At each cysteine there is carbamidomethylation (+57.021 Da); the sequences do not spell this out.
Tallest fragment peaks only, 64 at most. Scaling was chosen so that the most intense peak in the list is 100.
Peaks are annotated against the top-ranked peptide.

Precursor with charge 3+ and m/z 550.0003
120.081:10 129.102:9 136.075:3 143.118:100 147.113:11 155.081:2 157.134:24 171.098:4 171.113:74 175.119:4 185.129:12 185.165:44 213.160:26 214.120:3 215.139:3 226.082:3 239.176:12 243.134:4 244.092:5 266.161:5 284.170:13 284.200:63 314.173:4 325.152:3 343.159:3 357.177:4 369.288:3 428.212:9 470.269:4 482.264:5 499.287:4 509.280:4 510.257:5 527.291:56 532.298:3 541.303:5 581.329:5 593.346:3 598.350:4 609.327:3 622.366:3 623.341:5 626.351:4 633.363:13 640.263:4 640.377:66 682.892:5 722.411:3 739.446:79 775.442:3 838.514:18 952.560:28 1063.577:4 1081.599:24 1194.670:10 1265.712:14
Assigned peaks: 129.102 -> y1-H2O, 143.118 -> a2, 147.113 -> y1, 157.134 -> AL-CO internal, 171.113 -> b2, 185.129 -> AL internal, 185.165 -> VL-CO internal, 213.160 -> VL internal, 214.120 -> NV internal, 215.139 -> LE-CO internal, 226.082 -> EN-H2O internal, 243.134 -> LE internal, 244.092 -> EN internal, 266.161 -> y2-H2O, 284.170 -> y2, 284.200 -> b3, 314.173 -> ALE internal, 325.152 -> ENV-H2O internal, 343.159 -> ENV internal, 357.177 -> LEN internal, 428.212 -> ALEN internal, 470.269 -> y4, 509.280 -> y5-H2O, 527.291 -> y5, 532.298 -> y10-H2O^2+, 541.303 -> y10^2+, 622.366 -> y6-H2O, 623.341 -> y6-NH3, 633.363 -> y12^2+, 640.377 -> y6, 682.892 -> y13^2+, 722.411 -> y7-NH3, 739.446 -> y7, 838.514 -> y8, 952.560 -> y9, 1063.577 -> y10-H2O, 1081.599 -> y10, 1194.670 -> y11, 1265.712 -> y12
Putative IDs:
- AVLVALENVVLGSVHK, secure, 99%
Molecular formula: C75H130N20O21
Mass error: +4.3 ppm
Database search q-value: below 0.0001
Observed mass: 1646.979 Da
Residues whose order the peaks leave open: A1-V2, S13-V14

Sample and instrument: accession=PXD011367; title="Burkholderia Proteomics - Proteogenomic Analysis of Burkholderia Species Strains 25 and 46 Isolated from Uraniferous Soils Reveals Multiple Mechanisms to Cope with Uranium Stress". Sample organism: Burkholderia sp. H5.7(2011). Recorded for this sample: strain: SRS-46; genome: SAMN08567954; material: cells; treatment: untreated (no uranium); dose: 0 µM uranium; time: 1 day; medium: 4 M medium with 0.04% yeast extract. Digestion of the proteins employed trypsin. The peptides were measured on Q Exactive.